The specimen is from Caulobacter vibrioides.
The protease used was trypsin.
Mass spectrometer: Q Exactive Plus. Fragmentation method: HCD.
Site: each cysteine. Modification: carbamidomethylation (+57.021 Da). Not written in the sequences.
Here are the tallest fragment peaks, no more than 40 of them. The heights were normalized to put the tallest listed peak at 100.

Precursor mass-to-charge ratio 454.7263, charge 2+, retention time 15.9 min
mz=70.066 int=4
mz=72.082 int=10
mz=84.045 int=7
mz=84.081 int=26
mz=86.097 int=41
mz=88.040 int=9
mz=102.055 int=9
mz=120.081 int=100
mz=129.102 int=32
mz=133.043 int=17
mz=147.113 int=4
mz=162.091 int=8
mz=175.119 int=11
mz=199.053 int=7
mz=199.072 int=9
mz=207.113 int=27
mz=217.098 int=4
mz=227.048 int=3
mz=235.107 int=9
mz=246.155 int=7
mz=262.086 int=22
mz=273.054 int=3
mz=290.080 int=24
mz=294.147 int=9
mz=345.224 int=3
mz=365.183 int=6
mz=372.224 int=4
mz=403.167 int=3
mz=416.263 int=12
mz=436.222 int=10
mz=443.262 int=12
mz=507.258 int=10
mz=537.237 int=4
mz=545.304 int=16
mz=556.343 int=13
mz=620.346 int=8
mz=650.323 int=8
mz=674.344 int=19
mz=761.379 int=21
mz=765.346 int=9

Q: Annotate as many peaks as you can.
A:
* 72.082 = imm. V
* 84.045 = imm. E-H2O
* 102.055 = imm. E
* 120.081 = imm. F
* 175.119 = y1
* 207.113 = a2
* 217.098 = b2-H2O
* 235.107 = b2
* 246.155 = y2
* 345.224 = y3
* 416.263 = y4
* 545.304 = y5
* 674.344 = y6
* 761.379 = y7

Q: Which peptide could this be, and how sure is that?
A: FSEEAVAR
ID confidence: 99%
Alternatives: none in contention
Further peaks fit a co-eluting peptide: CELAAAM[Oxidation]K, 2+, precursor 455.21. Ions: y1 147.113, b2 290.080, y2 294.147, y3 365.183, b3 403.167, y4 436.222, y5 507.258, y6 620.346